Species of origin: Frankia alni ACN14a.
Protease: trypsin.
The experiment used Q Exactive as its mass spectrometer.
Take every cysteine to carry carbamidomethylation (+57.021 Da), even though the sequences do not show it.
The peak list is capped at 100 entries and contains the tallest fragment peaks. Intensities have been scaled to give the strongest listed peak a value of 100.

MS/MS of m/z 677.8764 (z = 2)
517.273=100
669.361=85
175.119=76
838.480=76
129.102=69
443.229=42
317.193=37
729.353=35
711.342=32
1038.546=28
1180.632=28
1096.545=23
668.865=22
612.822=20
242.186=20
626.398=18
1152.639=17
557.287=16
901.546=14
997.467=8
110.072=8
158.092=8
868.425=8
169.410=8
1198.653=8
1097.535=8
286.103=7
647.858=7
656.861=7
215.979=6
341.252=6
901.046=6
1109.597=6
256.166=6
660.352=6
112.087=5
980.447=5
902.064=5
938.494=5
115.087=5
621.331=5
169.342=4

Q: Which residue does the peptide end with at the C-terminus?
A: Residue: arginine (R).

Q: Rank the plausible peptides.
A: IKVERPDAEAAR, 0.99

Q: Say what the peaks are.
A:
112.087	immonium R-NH3
158.092	y1-NH3
175.119	y1
242.186	b2
317.193	y3
341.252	b3
443.229	y8++
517.273	y5
557.287	y10++
612.822	y11-NH3++
621.331	y11++
626.398	b5
668.865	parent-H2O++
669.361	parent-NH3++
711.342	y7-H2O
729.353	y7
838.480	b7
868.425	y8-NH3
997.467	y9-NH3
1038.546	b9
1096.545	y10-NH3
1109.597	b10
1152.639	a11
1180.632	b11

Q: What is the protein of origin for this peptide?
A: Proteasome-associated ATPase (arc, Q0RLU1), residues 426 to 437.

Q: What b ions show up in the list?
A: b2, b3, b5, b7, b9, b10 and b11.

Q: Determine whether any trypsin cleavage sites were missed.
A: 1 left uncut: after K2.